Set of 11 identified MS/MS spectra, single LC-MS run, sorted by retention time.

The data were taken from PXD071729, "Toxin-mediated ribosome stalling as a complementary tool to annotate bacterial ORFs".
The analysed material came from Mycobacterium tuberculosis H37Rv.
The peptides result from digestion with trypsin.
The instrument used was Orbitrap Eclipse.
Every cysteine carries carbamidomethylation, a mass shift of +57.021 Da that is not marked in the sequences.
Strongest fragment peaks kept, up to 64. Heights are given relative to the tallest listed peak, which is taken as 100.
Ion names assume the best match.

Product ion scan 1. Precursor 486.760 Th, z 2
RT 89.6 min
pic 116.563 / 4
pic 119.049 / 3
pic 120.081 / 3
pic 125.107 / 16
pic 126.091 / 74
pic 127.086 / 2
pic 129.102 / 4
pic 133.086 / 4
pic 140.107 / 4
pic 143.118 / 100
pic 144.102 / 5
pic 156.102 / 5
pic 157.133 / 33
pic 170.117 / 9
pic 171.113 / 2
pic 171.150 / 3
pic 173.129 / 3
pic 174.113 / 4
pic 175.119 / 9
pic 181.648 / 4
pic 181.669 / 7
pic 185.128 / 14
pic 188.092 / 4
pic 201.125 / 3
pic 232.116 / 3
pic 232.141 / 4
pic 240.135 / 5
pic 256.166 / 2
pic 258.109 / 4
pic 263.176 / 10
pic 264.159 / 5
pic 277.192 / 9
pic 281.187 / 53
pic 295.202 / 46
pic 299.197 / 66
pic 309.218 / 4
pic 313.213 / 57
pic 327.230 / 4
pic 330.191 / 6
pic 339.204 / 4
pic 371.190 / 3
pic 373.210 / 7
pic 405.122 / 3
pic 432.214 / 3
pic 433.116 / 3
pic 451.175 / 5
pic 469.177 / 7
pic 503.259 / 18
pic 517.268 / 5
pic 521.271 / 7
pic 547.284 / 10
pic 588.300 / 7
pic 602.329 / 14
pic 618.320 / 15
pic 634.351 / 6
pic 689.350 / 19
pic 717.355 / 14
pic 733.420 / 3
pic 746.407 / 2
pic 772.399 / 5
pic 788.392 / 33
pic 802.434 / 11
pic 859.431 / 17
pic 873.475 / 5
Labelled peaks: a2 at 157.13, y1 at 175.12, b2 at 185.13, y2 at 232.14, b3 at 256.17, b4 at 371.19, y4 at 432.21, y5 at 503.26, y6 at 602.33, y7 at 717.36, y8 at 788.39, y9 at 859.43
Possible peptides:
- IAADVAAEGR - 99%
Theoretical neutral mass: 971.5036 Da | Intensity explained: 20% | From protein: GDSL lipase Rv0518 (Rv0518, O33363) | Protein positions: 76-85 | Observed mass: 971.505 Da

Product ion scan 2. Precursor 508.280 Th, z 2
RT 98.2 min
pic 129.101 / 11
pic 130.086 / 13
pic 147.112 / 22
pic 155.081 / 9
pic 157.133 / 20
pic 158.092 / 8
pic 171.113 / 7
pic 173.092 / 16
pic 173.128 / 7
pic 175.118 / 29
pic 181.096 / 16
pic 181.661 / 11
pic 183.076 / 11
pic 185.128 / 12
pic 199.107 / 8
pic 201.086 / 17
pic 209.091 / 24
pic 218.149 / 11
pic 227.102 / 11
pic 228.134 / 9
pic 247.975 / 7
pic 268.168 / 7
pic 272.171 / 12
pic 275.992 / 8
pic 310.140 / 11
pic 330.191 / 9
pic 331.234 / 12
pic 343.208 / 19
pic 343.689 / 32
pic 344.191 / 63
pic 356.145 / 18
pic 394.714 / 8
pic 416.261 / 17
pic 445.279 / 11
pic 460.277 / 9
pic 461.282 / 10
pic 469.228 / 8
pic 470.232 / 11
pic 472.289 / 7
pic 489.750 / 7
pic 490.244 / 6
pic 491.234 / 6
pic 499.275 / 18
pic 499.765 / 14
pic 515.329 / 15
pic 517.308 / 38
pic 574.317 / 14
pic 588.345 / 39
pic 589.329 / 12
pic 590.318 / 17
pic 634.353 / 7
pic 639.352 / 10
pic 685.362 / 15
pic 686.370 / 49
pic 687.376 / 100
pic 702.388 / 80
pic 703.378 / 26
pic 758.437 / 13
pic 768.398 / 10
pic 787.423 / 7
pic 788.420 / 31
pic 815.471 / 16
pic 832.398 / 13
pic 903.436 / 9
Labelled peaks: y1-NH3 at 158.09, a2 at 173.09, y1 at 175.12, b2-H2O at 183.08, b2 at 201.09, y3 at 416.26, prec-H2O²⁺ at 499.28, prec-NH3²⁺ at 499.77, y4 at 517.31, y5 at 588.35, y6-NH3 at 685.36, y6 at 702.39, y7 at 815.47
Possible peptides:
- EAINATIQR - 99%
Theoretical neutral mass: 1014.5458 Da | Intensity explained: 28% | From protein: Probable acyl carrier protein AcpA (ACP) (acpA, I6WX95) | Protein positions: 3-11 | Observed mass: 1014.545 Da
Likely co-fragmented peptide: EPTPEELAK (2+, m/z 507.26): y1 at 147.11, y2 at 218.15, b2 at 227.10, y3 at 331.23, y4 at 460.28, y6 at 686.37, y7 at 787.42

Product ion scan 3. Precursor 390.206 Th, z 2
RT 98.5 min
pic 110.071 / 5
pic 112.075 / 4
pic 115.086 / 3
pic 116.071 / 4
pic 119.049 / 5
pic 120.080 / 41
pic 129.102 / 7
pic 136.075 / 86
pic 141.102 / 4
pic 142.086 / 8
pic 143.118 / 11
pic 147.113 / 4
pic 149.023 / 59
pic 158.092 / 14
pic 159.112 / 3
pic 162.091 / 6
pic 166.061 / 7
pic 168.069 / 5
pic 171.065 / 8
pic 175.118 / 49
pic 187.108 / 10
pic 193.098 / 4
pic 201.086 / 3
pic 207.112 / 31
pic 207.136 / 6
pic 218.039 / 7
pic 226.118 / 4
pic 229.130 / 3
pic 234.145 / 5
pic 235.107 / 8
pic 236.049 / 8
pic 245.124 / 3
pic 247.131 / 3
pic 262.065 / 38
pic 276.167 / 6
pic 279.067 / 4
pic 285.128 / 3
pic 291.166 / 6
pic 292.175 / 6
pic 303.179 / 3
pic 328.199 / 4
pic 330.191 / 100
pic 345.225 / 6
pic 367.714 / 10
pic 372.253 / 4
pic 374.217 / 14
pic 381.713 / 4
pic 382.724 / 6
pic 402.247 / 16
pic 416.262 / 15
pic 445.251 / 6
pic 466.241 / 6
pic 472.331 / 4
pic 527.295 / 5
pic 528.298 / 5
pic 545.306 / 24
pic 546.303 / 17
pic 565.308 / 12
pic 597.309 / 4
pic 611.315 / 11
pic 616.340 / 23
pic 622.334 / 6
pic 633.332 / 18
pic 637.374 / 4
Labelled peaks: immonium Y at 136.08, y1-NH3 at 158.09, y1 at 175.12, a2 at 207.11, b2 at 235.11, y3-NH3 at 328.20, y3 at 345.23, y4 at 416.26, y5-H2O at 527.30, y5 at 545.31, y6 at 616.34
Possible peptides:
- YAEAGIR - 99%
Theoretical neutral mass: 778.3974 Da | Intensity explained: 32% | From protein: Propanal dehydrogenase (CoA-propanoylating) (hsaG, P9WQH3) | Protein positions: 88-94 | Observed mass: 778.397 Da

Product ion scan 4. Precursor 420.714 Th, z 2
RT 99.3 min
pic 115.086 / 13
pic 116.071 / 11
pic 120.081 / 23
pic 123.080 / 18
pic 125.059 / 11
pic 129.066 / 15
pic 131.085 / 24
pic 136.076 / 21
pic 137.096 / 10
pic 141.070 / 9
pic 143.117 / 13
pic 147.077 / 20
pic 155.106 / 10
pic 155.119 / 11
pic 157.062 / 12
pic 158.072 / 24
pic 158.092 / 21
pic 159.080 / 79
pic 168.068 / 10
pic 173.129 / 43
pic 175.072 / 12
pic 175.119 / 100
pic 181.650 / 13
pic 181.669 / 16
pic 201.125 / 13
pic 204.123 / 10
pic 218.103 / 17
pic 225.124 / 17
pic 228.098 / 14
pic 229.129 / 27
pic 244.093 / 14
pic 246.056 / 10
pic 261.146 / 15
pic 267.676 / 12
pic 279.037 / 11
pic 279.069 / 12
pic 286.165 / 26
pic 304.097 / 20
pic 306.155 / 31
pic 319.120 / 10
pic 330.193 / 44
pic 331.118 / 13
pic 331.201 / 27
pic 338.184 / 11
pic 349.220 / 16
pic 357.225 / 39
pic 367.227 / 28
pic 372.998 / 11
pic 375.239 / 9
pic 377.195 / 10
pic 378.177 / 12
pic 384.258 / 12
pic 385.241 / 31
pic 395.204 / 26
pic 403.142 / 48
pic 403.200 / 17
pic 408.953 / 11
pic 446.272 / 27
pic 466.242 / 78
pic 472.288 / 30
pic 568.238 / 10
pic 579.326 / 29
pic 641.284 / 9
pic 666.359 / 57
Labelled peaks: immonium Y at 136.08, a2 at 147.08, b2-H2O at 157.06, y1-NH3 at 158.09, b2 at 175.07, y1 at 175.12, b3-H2O at 244.09, y2 at 338.18, y7²⁺ at 377.20, y3-NH3 at 378.18, y3 at 395.20, y4 at 466.24, y5 at 579.33, y6 at 666.36
Possible peptides:
- SSSLAGYR - 99%
Theoretical neutral mass: 839.4137 Da | Intensity explained: 30% | From protein: Probable aminotransferase Rv1178 (Rv1178, O50434) | Protein positions: 278-285 | Observed mass: 839.413 Da

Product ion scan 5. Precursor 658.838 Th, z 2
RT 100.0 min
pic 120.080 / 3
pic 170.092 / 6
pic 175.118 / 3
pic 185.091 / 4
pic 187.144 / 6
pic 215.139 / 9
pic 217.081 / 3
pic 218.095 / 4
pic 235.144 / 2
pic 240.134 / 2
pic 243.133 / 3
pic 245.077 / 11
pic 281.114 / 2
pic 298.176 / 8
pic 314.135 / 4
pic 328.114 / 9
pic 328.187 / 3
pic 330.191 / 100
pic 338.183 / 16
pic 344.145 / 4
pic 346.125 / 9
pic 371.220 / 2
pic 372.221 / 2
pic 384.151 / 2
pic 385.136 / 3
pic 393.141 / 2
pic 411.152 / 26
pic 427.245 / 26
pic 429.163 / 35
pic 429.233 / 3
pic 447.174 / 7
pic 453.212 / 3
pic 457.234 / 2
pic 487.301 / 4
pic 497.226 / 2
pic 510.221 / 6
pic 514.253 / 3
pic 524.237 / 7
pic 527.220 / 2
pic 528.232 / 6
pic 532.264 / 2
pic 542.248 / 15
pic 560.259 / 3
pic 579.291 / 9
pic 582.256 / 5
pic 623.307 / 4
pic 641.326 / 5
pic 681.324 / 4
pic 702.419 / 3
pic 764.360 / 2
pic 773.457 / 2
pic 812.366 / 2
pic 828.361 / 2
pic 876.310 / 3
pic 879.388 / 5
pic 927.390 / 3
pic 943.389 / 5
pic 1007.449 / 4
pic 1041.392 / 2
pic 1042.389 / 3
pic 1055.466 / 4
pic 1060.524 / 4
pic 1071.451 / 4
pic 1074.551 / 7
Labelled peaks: a2 at 215.14, b2 at 243.13, y7 at 702.42, y8 at 773.46, y11 at 1074.55
Possible peptides:
- LEGDEATGANIVK - 90%
Theoretical neutral mass: 1315.6620 Da | Intensity explained: 5% | From protein: Chaperonin GroEL 2 (groEL2, P9WPE7) | Protein positions: 429-441 | Observed mass: 1315.661 Da
Likely co-fragmented peptide: NMQDM(ox)VEDYR (2+, m/z 658.77): y1 at 175.12, y2 at 338.18, y3 at 453.21, y4 at 582.26, y5 at 681.32, y6 at 828.36, y7 at 943.39

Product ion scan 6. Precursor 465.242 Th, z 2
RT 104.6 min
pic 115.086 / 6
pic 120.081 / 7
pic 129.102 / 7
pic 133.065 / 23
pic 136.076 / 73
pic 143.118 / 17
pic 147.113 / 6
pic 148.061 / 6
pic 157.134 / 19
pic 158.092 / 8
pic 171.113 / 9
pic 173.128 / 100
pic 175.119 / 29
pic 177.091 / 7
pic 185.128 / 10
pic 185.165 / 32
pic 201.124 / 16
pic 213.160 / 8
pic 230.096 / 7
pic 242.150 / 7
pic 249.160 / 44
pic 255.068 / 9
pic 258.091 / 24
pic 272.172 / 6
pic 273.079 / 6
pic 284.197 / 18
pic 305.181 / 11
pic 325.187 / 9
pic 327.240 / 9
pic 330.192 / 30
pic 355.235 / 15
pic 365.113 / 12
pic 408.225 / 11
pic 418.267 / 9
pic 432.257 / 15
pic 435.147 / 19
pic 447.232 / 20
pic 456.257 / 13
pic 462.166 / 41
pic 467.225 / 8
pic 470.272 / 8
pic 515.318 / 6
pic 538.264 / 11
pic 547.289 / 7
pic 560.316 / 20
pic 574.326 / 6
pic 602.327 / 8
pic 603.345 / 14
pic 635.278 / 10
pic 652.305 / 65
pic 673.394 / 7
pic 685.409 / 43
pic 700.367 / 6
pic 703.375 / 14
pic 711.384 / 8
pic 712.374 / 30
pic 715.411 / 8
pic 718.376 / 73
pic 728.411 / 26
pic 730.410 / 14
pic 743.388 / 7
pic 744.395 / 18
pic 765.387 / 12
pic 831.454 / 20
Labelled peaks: a2 at 143.12, y1 at 148.06, b2 at 171.11, b3 at 284.20, a4 at 327.24, b4 at 355.24, y3 at 365.11, y4 at 462.17
Possible peptides:
- GLIALPCGE - 90%
Theoretical neutral mass: 928.4688 Da | Intensity explained: 11% | From protein: 5-formyltetrahydrofolate cyclo-ligase (Rv0992c, O05575) | Protein positions: 189-197 | Observed mass: 928.469 Da
Likely co-fragmented peptide: VLDGQLGTK (2+, m/z 465.77): y1 at 147.11, b2 at 213.16, y3 at 305.18, y4 at 418.27, y6 at 603.35, y7 at 718.38, y8 at 831.45

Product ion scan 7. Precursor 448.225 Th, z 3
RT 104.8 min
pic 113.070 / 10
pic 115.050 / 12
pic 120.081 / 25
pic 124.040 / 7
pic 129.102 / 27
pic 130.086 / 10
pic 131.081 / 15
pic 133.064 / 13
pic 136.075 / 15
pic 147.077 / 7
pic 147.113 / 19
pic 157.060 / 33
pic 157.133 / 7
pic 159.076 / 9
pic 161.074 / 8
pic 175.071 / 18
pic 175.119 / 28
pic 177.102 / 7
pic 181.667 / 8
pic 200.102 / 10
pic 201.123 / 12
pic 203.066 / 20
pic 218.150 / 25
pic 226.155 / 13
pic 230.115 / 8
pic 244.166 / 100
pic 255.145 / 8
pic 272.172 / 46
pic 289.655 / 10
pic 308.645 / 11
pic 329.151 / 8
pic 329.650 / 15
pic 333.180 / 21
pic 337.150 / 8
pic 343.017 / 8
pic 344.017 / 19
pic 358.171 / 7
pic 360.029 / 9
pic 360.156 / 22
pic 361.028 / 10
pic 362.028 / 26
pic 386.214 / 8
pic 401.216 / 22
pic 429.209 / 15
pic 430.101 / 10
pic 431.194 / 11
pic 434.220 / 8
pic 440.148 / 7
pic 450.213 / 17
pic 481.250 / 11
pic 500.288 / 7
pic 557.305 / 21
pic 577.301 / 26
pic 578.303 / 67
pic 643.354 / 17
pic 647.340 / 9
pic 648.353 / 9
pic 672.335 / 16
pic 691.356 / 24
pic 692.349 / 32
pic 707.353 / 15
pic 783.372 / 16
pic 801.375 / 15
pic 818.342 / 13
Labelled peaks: a2 at 131.08, b2 at 159.08, y1 at 175.12, b3 at 230.12, y2-NH3 at 255.15, y2 at 272.17, b4 at 358.17, y3 at 401.22, b5 at 429.21, y4 at 500.29, y5 at 557.31, y6 at 672.34, y7-H2O at 783.37, y7 at 801.38
Possible peptides:
- SAAQAIEDGVEPR - 99%
Theoretical neutral mass: 1341.6525 Da | Intensity explained: 21% | From protein: DUF3046 domain-containing protein (Rv2738c, I6YA47) | Protein positions: 39-51 | Observed mass: 1341.653 Da

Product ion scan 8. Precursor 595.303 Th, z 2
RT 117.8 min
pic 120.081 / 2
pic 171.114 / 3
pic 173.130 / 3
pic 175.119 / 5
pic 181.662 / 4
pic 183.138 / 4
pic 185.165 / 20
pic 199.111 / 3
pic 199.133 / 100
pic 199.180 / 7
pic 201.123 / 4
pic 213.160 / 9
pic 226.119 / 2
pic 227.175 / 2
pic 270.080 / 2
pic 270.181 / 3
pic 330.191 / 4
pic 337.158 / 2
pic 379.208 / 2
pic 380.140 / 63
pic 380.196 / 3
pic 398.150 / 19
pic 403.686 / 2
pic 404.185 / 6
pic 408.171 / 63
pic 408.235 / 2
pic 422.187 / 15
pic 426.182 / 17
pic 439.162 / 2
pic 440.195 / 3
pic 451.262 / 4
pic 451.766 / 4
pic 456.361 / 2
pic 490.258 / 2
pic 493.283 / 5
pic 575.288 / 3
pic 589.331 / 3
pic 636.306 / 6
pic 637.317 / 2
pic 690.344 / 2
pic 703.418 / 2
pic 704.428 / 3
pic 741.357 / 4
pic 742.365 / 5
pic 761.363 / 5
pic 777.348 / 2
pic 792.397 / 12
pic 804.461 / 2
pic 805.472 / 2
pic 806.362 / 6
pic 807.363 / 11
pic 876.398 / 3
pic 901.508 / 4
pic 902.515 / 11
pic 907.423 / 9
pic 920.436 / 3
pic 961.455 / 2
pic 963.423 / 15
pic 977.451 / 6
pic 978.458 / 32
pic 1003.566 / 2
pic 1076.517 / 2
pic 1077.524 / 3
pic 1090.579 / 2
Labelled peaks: y1 at 175.12, a2 at 199.18, b2 at 227.18, y5 at 575.29, b7-H2O at 741.36, y6 at 761.36, y7 at 876.40, y8 at 963.42, y9 at 1076.52, y9 isotope at 1077.52
Possible peptides:
- ILSDWSGQQR - 90%
Theoretical neutral mass: 1188.5887 Da | Intensity explained: 9% | From protein: Glutamate synthase [NADPH] large chain (gltB, P96218) | Protein positions: 1481-1490 | Observed mass: 1188.591 Da
Likely co-fragmented peptide: LVADGVEQFGR (2+, m/z 595.81): b2 at 213.16, y3 at 379.21, y5 at 636.31, y7 at 792.40, y8 at 907.42, y9 at 978.46

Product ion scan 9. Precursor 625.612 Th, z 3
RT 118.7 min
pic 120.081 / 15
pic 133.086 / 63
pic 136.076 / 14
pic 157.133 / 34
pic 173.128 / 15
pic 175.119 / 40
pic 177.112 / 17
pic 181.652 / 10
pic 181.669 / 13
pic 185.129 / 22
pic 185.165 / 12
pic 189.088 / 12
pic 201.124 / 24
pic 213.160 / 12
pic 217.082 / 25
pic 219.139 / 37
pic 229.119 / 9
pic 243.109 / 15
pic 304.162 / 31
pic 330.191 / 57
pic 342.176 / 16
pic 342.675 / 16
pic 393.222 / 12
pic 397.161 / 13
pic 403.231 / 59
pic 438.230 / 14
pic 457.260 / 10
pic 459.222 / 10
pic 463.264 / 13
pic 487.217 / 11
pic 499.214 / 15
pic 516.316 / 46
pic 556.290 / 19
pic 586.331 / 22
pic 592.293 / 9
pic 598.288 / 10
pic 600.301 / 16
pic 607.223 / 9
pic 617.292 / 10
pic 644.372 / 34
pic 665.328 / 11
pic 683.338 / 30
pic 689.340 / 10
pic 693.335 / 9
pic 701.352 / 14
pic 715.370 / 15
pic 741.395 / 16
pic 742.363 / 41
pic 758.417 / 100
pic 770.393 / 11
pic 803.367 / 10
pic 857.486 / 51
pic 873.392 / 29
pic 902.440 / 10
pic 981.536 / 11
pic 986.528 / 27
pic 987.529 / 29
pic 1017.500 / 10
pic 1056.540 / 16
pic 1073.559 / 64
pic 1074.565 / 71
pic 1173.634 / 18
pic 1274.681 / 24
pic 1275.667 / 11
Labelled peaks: immonium F at 120.08, immonium Y at 136.08, a2 at 173.13, y1 at 175.12, b2 at 201.12, y3 at 393.22, y4 at 556.29, y6 at 742.36, y7 at 873.39
Possible peptides:
- ISTEEANEQMDAYFAR - 90%
Theoretical neutral mass: 1873.8152 Da | Intensity explained: 14% | From protein: DNA polymerase I (polA, P9WNU5) | Protein positions: 754-769 | Observed mass: 1873.814 Da

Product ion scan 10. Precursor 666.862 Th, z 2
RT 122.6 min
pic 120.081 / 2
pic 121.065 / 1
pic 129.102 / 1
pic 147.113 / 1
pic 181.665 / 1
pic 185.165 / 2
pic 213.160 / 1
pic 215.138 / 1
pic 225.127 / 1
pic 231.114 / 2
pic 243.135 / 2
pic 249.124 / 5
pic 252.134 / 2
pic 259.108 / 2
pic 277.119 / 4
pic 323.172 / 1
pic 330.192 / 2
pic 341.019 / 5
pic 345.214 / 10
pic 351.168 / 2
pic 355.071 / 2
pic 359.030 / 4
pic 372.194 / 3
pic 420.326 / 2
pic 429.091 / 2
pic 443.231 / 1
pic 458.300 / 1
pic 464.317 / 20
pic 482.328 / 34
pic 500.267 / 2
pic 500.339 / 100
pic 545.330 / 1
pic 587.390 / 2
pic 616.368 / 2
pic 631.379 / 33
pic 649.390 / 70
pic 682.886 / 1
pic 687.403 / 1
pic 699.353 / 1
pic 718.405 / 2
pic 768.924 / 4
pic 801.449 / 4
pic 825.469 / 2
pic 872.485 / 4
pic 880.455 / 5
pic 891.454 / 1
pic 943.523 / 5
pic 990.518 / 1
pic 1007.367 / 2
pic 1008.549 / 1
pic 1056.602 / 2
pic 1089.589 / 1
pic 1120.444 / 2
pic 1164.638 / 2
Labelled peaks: immonium F at 120.08, y1-H2O at 129.10, y1 at 147.11, a2 at 249.12, b2-H2O at 259.11, b2 at 277.12, y3 at 345.21, b3-H2O at 372.19, b4-H2O at 443.23, y4 at 458.30, y5 at 545.33, y6 at 616.37, y7 at 687.40, b7-H2O at 699.35, y8 at 801.45, y9 at 872.49, y10 at 943.52, y11 at 1056.60
Possible peptides:
- EFLAANAASIPTK - 90%
Theoretical neutral mass: 1331.7085 Da | Intensity explained: 14% | From protein: Probable acyl-CoA dehydrogenase FadE31 (fadE31, I6YGH7) | Protein positions: 18-30 | Observed mass: 1331.709 Da

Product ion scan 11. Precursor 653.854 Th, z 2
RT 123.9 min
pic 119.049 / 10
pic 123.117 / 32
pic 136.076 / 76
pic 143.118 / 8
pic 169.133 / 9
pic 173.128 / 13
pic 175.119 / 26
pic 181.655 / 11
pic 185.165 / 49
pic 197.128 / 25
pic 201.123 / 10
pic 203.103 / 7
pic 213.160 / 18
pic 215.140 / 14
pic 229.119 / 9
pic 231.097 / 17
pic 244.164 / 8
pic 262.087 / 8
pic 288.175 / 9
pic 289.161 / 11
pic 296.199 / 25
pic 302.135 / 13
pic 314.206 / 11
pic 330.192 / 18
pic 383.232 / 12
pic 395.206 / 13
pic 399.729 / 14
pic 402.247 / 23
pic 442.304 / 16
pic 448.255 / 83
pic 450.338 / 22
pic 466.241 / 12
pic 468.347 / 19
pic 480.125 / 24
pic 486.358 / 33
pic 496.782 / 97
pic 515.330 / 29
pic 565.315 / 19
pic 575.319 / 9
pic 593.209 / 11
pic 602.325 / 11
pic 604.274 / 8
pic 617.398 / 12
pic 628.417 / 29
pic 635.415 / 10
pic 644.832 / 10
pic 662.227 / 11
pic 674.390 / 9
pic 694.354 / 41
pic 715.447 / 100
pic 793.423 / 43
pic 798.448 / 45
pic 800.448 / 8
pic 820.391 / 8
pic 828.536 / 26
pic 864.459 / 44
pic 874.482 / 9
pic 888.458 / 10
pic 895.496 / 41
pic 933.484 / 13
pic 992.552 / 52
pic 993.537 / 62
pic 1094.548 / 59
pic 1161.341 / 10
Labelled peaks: immonium Y at 136.08, y1 at 175.12, a2 at 185.17, b2 at 213.16, b3-H2O at 296.20, internal-TEA at 302.14, b3 at 314.21, y3 at 395.21, y4 at 466.24, y5 at 565.32, y6 at 694.35, y7 at 793.42, y8 at 864.46, y10 at 1094.55
Possible peptides:
- VLTEAVEVAGYR - 99%
Theoretical neutral mass: 1305.6929 Da | Intensity explained: 29% | From protein: Putative cytochrome P450 135B1 (cyp135B1, P9WPM9) | Protein positions: 325-336 | Observed mass: 1305.693 Da
Likely co-fragmented peptide: LTVPPPVIAENR (2+, m/z 653.38): b2 at 215.14, y2 at 289.16, y5 at 602.33, y7 at 798.45, y8 at 895.50, y9 at 992.55